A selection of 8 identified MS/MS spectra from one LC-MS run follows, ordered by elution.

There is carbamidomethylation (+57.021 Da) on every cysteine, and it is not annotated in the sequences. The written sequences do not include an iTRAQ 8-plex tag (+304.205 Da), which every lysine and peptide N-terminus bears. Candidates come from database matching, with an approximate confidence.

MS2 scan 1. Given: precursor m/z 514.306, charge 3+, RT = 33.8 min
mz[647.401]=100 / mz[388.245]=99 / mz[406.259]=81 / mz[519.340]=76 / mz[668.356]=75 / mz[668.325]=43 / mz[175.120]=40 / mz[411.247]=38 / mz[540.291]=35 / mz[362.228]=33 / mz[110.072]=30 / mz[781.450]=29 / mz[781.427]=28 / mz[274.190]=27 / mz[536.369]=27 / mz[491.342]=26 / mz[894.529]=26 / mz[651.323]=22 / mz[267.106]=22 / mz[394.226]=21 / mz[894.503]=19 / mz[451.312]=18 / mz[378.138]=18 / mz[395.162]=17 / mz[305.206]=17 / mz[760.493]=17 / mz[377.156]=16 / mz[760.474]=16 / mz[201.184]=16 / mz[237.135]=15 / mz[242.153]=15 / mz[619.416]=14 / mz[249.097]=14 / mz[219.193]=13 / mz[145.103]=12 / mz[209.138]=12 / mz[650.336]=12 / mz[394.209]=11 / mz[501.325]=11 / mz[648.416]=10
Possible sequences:
- TLQLIQEHVR (confidence 99%)
Calculated mass: 1539.9040 Da
Precursor neutral mass: 1539.896 Da
Order not fixed by the main ion series: none
Explained peaks:
mz[647.401]=100 = b_3 / mz[388.245]=99 = ? / mz[406.259]=81 = b_1 / mz[519.340]=76 = b_2 / mz[668.356]=75 = y_5 / mz[668.325]=43 = ? / mz[175.120]=40 = y_1 / mz[411.247]=38 = y_3 / mz[540.291]=35 = y_4 / mz[362.228]=33 = ? / mz[110.072]=30 = imm. H / mz[781.450]=29 = ? / mz[781.427]=28 = y_6 / mz[274.190]=27 = y_2 / mz[536.369]=27 = ? / mz[491.342]=26 = a_2 / mz[894.529]=26 = ? / mz[651.323]=22 = y_5-NH3 / mz[267.106]=22 = ? / mz[394.226]=21 = y_3-NH3 / mz[894.503]=19 = y_7 / mz[451.312]=18 = ? / mz[378.138]=18 = ? / mz[395.162]=17 = ? / mz[305.206]=17 = ? / mz[760.493]=17 = b_4 / mz[377.156]=16 = ? / mz[760.474]=16 = ? / mz[201.184]=16 = ? / mz[237.135]=15 = int. HV / mz[242.153]=15 = int. LQ / mz[619.416]=14 = a_3 / mz[249.097]=14 = ? / mz[219.193]=13 = ? / mz[145.103]=12 = ? / mz[209.138]=12 = ? / mz[650.336]=12 = y_5-H2O / mz[394.209]=11 = ? / mz[501.325]=11 = b_2-H2O / mz[648.416]=10 = ?

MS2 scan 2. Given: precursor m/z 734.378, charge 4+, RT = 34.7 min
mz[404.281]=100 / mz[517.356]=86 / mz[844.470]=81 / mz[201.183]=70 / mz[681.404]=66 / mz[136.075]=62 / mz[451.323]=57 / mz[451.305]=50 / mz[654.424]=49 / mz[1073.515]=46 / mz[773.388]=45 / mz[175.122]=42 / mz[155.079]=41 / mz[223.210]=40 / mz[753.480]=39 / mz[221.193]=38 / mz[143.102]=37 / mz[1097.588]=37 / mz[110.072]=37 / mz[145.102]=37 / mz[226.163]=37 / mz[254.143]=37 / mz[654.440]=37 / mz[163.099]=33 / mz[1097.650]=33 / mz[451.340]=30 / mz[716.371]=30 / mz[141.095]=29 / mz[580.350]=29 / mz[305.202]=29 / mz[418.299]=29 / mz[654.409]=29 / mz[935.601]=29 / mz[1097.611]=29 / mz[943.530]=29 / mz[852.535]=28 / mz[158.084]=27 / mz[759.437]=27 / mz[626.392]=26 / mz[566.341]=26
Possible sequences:
- VIHVVTSEM(+15.99)DNYEPGVYTEK (confidence 99%)
Calculated mass: 2933.4942 Da
Precursor neutral mass: 2933.483 Da
Order not fixed by the main ion series: V5-D10, Y12-E13, P14-G15
Explained peaks:
mz[404.281]=100 = b_1 / mz[517.356]=86 = b_2 / mz[844.470]=81 = y_4 / mz[201.183]=70 = ? / mz[681.404]=66 = y_3 / mz[136.075]=62 = imm. Y / mz[451.323]=57 = y_1 / mz[451.305]=50 = ? / mz[654.424]=49 = b_3 / mz[1073.515]=46 = ? / mz[773.388]=45 = b_11++ / mz[175.122]=42 = ? / mz[155.079]=41 = int. PG / mz[223.210]=40 = ? / mz[753.480]=39 = b_4 / mz[221.193]=38 = ? / mz[143.102]=37 = ? / mz[1097.588]=37 = ? / mz[110.072]=37 = imm. H / mz[145.102]=37 = ? / mz[226.163]=37 = y_1++ / mz[254.143]=37 = ? / mz[654.440]=37 = ? / mz[163.099]=33 = ? / mz[1097.650]=33 = ? / mz[451.340]=30 = ? / mz[716.371]=30 = b_10++ / mz[141.095]=29 = ? / mz[580.350]=29 = y_2 / mz[305.202]=29 = ? / mz[418.299]=29 = ? / mz[654.409]=29 = ? / mz[935.601]=29 = b_6-H2O / mz[1097.611]=29 = y_7 / mz[943.530]=29 = y_5 / mz[852.535]=28 = ? / mz[158.084]=27 = ? / mz[759.437]=27 = ? / mz[626.392]=26 = ? / mz[566.341]=26 = ?

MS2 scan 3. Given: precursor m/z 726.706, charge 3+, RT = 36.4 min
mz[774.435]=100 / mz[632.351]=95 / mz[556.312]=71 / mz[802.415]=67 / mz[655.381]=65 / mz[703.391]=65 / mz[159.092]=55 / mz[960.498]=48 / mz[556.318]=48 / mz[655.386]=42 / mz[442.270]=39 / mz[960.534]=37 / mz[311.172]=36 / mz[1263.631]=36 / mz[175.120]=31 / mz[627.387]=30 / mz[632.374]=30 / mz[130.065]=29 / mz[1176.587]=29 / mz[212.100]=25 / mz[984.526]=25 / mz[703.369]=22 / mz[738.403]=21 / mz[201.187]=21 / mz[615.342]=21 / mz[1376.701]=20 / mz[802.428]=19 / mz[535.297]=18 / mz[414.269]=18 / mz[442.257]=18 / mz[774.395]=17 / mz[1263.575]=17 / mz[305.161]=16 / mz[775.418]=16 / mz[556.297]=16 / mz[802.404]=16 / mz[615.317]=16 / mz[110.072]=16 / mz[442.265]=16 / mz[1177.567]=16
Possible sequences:
- HNVM(+15.99)ISSEWAAPNVFR (confidence 99%)
Calculated mass: 2177.0995 Da
Precursor neutral mass: 2177.096 Da
Order not fixed by the main ion series: S7-E8, N13-F15
Explained peaks:
mz[774.435]=100 = y_7 / mz[632.351]=95 = y_5 / mz[556.312]=71 = b_2 / mz[802.415]=67 = b_4 / mz[655.381]=65 = b_3 / mz[703.391]=65 = y_6 / mz[159.092]=55 = imm. W / mz[960.498]=48 = y_8 / mz[556.318]=48 = ? / mz[655.386]=42 = ? / mz[442.270]=39 = b_1 / mz[960.534]=37 = ? / mz[311.172]=36 = int. PNV / mz[1263.631]=36 = y_11 / mz[175.120]=31 = y_1 / mz[627.387]=30 = a_3 / mz[632.374]=30 = ? / mz[130.065]=29 = ? / mz[1176.587]=29 = y_10 / mz[212.100]=25 = ? / mz[984.526]=25 = b_6-H2O / mz[703.369]=22 = ? / mz[738.403]=21 = ? / mz[201.187]=21 = ? / mz[615.342]=21 = ? / mz[1376.701]=20 = y_12 / mz[802.428]=19 = ? / mz[535.297]=18 = y_4 / mz[414.269]=18 = a_1 / mz[442.257]=18 = ? / mz[774.395]=17 = ? / mz[1263.575]=17 = ? / mz[305.161]=16 = y_2-NH3 / mz[775.418]=16 = ? / mz[556.297]=16 = ? / mz[802.404]=16 = ? / mz[615.317]=16 = y_5-NH3 / mz[110.072]=16 = imm. H / mz[442.265]=16 = ? / mz[1177.567]=16 = ?

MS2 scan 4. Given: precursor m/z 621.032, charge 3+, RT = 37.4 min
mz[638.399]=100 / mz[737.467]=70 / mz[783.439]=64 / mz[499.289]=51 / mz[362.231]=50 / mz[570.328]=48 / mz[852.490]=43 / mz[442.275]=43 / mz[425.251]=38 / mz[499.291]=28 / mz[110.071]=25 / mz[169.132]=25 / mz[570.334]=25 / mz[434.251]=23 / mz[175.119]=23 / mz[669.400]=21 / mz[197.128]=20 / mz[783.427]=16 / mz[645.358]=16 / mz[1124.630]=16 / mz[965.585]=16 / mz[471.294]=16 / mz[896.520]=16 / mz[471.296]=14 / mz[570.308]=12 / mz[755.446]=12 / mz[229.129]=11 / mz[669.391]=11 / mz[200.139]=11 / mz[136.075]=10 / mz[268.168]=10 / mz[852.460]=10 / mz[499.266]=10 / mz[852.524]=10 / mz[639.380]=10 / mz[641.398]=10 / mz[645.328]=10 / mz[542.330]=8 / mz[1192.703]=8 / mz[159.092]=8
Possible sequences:
- GHAVNLLDVPVPVAR (confidence 99%)
Calculated mass: 1860.0888 Da
Precursor neutral mass: 1860.074 Da
Order not fixed by the main ion series: P10-V11, P12-A14
Explained peaks:
mz[638.399]=100 = y_6 / mz[737.467]=70 = y_7 / mz[783.439]=64 = b_5 / mz[499.289]=51 = ? / mz[362.231]=50 = b_1 / mz[570.328]=48 = b_3 / mz[852.490]=43 = y_8 / mz[442.275]=43 = y_4 / mz[425.251]=38 = y_4-NH3 / mz[499.291]=28 = b_2 / mz[110.071]=25 = imm. H / mz[169.132]=25 = int. VP-CO / mz[570.334]=25 = ? / mz[434.251]=23 = ? / mz[175.119]=23 = y_1 / mz[669.400]=21 = b_4 / mz[197.128]=20 = int. VP / mz[783.427]=16 = ? / mz[645.358]=16 = ? / mz[1124.630]=16 = b_8 / mz[965.585]=16 = y_9 / mz[471.294]=16 = ? / mz[896.520]=16 = b_6 / mz[471.296]=14 = a_2 / mz[570.308]=12 = ? / mz[755.446]=12 = a_5 / mz[229.129]=11 = y_2-NH3 / mz[669.391]=11 = ? / mz[200.139]=11 = ? / mz[136.075]=10 = ? / mz[268.168]=10 = ? / mz[852.460]=10 = ? / mz[499.266]=10 = ? / mz[852.524]=10 = ? / mz[639.380]=10 = ? / mz[641.398]=10 = a_4 / mz[645.328]=10 = ? / mz[542.330]=8 = a_3 / mz[1192.703]=8 = y_11 / mz[159.092]=8 = ?

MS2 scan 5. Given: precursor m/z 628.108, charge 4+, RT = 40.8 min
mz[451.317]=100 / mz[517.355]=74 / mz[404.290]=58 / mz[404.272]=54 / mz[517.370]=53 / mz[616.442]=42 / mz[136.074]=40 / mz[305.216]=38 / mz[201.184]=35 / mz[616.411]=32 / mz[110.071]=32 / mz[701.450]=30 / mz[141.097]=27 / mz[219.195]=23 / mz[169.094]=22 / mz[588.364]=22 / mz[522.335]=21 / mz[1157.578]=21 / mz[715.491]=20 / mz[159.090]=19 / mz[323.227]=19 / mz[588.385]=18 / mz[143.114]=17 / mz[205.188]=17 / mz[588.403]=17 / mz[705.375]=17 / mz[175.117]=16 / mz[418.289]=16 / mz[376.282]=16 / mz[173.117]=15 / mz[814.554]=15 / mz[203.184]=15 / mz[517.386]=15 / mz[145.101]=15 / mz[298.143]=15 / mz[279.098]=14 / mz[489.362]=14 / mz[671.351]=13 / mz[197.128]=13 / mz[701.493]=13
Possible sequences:
- VLVVPAENYDYQILHK (confidence 90%)
Calculated mass: 2508.4202 Da
Precursor neutral mass: 2508.403 Da
Order not fixed by the main ion series: P5-Q12
Explained peaks:
mz[451.317]=100 = y_1 / mz[517.355]=74 = ? / mz[404.290]=58 = b_1 / mz[404.272]=54 = ? / mz[517.370]=53 = b_2 / mz[616.442]=42 = b_3 / mz[136.074]=40 = imm. Y / mz[305.216]=38 = tag ion / mz[201.184]=35 = ? / mz[616.411]=32 = ? / mz[110.071]=32 = imm. H / mz[701.450]=30 = y_3 / mz[141.097]=27 = ? / mz[219.195]=23 = ? / mz[169.094]=22 = ? / mz[588.364]=22 = ? / mz[522.335]=21 = ? / mz[1157.578]=21 = ? / mz[715.491]=20 = b_4 / mz[159.090]=19 = ? / mz[323.227]=19 = ? / mz[588.385]=18 = y_2 / mz[143.114]=17 = ? / mz[205.188]=17 = ? / mz[588.403]=17 = ? / mz[705.375]=17 = ? / mz[175.117]=16 = ? / mz[418.289]=16 = ? / mz[376.282]=16 = a_1 / mz[173.117]=15 = ? / mz[814.554]=15 = y_4 / mz[203.184]=15 = ? / mz[517.386]=15 = ? / mz[145.101]=15 = ? / mz[298.143]=15 = int. PAE / mz[279.098]=14 = ? / mz[489.362]=14 = a_2 / mz[671.351]=13 = ? / mz[197.128]=13 = ? / mz[701.493]=13 = ?

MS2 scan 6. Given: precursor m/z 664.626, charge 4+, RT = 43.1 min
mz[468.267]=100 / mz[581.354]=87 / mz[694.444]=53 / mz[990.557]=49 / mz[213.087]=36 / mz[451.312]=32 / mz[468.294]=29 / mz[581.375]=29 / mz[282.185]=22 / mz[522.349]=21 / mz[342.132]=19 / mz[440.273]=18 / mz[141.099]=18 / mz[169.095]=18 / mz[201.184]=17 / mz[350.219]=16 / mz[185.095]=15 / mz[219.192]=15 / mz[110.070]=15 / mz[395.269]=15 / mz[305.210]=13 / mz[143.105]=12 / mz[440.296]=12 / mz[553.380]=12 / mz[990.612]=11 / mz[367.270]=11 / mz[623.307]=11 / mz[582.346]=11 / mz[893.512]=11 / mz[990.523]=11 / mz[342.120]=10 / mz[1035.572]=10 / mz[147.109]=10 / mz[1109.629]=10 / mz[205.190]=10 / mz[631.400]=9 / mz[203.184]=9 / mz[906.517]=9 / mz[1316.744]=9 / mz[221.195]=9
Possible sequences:
- YILPDEPAIIVHPNWAAK (confidence 99%)
Calculated mass: 2654.5046 Da
Precursor neutral mass: 2654.475 Da
Order not fixed by the main ion series: P4-D5, P7-I9, I10-H12, N14-A16
Explained peaks:
mz[468.267]=100 = b_1 / mz[581.354]=87 = b_2 / mz[694.444]=53 = b_3 / mz[990.557]=49 = y_6 / mz[213.087]=36 = ? / mz[451.312]=32 = y_1 / mz[468.294]=29 = ? / mz[581.375]=29 = ? / mz[282.185]=22 = ? / mz[522.349]=21 = y_2 / mz[342.132]=19 = ? / mz[440.273]=18 = a_1 / mz[141.099]=18 = ? / mz[169.095]=18 = ? / mz[201.184]=17 = ? / mz[350.219]=16 = ? / mz[185.095]=15 = ? / mz[219.192]=15 = ? / mz[110.070]=15 = imm. H / mz[395.269]=15 = ? / mz[305.210]=13 = tag ion / mz[143.105]=12 = ? / mz[440.296]=12 = ? / mz[553.380]=12 = ? / mz[990.612]=11 = ? / mz[367.270]=11 = ? / mz[623.307]=11 = ? / mz[582.346]=11 = ? / mz[893.512]=11 = y_5 / mz[990.523]=11 = ? / mz[342.120]=10 = ? / mz[1035.572]=10 = b_6 / mz[147.109]=10 = ? / mz[1109.629]=10 = ? / mz[205.190]=10 = ? / mz[631.400]=9 = ? / mz[203.184]=9 = ? / mz[906.517]=9 = b_5 / mz[1316.744]=9 = b_9 / mz[221.195]=9 = ?

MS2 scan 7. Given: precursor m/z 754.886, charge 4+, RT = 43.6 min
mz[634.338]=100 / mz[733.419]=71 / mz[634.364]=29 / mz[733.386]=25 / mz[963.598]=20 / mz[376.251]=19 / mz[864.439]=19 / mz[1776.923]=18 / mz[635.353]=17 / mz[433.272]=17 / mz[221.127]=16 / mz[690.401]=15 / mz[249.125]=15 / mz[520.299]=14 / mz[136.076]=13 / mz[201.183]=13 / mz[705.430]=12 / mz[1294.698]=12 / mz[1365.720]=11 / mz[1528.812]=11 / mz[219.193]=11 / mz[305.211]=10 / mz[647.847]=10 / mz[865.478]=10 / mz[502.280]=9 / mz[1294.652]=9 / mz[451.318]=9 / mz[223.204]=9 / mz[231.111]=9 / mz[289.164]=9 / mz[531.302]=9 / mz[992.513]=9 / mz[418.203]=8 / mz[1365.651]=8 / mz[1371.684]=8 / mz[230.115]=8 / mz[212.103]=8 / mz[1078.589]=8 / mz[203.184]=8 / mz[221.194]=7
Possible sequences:
- AGSNVMQTFTFYASEDKLENR (confidence 99%)
Calculated mass: 3015.5221 Da
Precursor neutral mass: 3015.515 Da
Order not fixed by the main ion series: T8-F9, T10-F11, S14-D16, K17-L18, N20-R21
Explained peaks:
mz[634.338]=100 = b_4 / mz[733.419]=71 = b_5 / mz[634.364]=29 = ? / mz[733.386]=25 = ? / mz[963.598]=20 = y_5 / mz[376.251]=19 = b_1 / mz[864.439]=19 = b_6 / mz[1776.923]=18 = y_12 / mz[635.353]=17 = ? / mz[433.272]=17 = b_2 / mz[221.127]=16 = int. TF-CO / mz[690.401]=15 = ? / mz[249.125]=15 = int. TF / mz[520.299]=14 = b_3 / mz[136.076]=13 = imm. Y / mz[201.183]=13 = ? / mz[705.430]=12 = ? / mz[1294.698]=12 = y_8 / mz[1365.720]=11 = y_9 / mz[1528.812]=11 = y_10 / mz[219.193]=11 = ? / mz[305.211]=10 = tag ion / mz[647.847]=10 = y_8++ / mz[865.478]=10 = ? / mz[502.280]=9 = ? / mz[1294.652]=9 = ? / mz[451.318]=9 = ? / mz[223.204]=9 = ? / mz[231.111]=9 = int. TF-H2O / mz[289.164]=9 = y_2 / mz[531.302]=9 = y_6-NH3++ / mz[992.513]=9 = b_7 / mz[418.203]=8 = y_3 / mz[1365.651]=8 = ? / mz[1371.684]=8 = ? / mz[230.115]=8 = int. QT / mz[212.103]=8 = int. QT-H2O / mz[1078.589]=8 = ? / mz[203.184]=8 = ? / mz[221.194]=7 = ?

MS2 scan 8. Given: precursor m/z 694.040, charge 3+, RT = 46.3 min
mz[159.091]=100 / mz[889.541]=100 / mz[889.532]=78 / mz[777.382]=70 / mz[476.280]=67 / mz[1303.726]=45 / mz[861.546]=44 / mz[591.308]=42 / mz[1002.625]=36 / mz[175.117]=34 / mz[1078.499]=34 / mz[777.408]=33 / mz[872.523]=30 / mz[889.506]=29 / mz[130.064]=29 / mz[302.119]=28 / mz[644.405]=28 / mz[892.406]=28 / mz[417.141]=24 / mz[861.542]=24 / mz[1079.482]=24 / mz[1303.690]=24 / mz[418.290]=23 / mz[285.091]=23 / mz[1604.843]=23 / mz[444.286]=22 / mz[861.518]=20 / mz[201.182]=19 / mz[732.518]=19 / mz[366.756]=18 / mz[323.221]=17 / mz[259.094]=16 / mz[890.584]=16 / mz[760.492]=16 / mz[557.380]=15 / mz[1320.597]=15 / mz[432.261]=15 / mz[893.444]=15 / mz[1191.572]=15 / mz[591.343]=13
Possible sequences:
- RLSVEIWDWDLTSR (confidence 99%)
Calculated mass: 2079.1056 Da
Precursor neutral mass: 2079.098 Da
Order not fixed by the main ion series: R1-V4, L11-S13
Explained peaks:
mz[159.091]=100 = imm. W / mz[889.541]=100 = b_5 / mz[889.532]=78 = ? / mz[777.382]=70 = y_6 / mz[476.280]=67 = y_4 / mz[1303.726]=45 = b_8 / mz[861.546]=44 = ? / mz[591.308]=42 = y_5 / mz[1002.625]=36 = b_6 / mz[175.117]=34 = y_1 / mz[1078.499]=34 = y_8 / mz[777.408]=33 = ? / mz[872.523]=30 = b_5-NH3 / mz[889.506]=29 = ? / mz[130.064]=29 = ? / mz[302.119]=28 = ? / mz[644.405]=28 = b_3-NH3 / mz[892.406]=28 = y_7 / mz[417.141]=24 = int. DWD / mz[861.542]=24 = a_5 / mz[1079.482]=24 = ? / mz[1303.690]=24 = ? / mz[418.290]=23 = ? / mz[285.091]=23 = ? / mz[1604.843]=23 = b_10 / mz[444.286]=22 = ? / mz[861.518]=20 = ? / mz[201.182]=19 = ? / mz[732.518]=19 = ? / mz[366.756]=18 = ? / mz[323.221]=17 = ? / mz[259.094]=16 = ? / mz[890.584]=16 = ? / mz[760.492]=16 = b_4 / mz[557.380]=15 = b_2-NH3 / mz[1320.597]=15 = y_10 / mz[432.261]=15 = ? / mz[893.444]=15 = ? / mz[1191.572]=15 = y_9 / mz[591.343]=13 = ?

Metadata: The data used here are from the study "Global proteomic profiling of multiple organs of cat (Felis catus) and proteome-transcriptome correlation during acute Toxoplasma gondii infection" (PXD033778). This sample is of Felis catus origin. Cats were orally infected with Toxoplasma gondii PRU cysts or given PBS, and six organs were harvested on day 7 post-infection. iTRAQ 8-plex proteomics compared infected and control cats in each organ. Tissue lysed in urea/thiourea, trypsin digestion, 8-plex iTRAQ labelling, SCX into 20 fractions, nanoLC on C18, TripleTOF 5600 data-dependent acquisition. Proteolysis: trypsin. Acquisition instrument: TripleTOF 5600.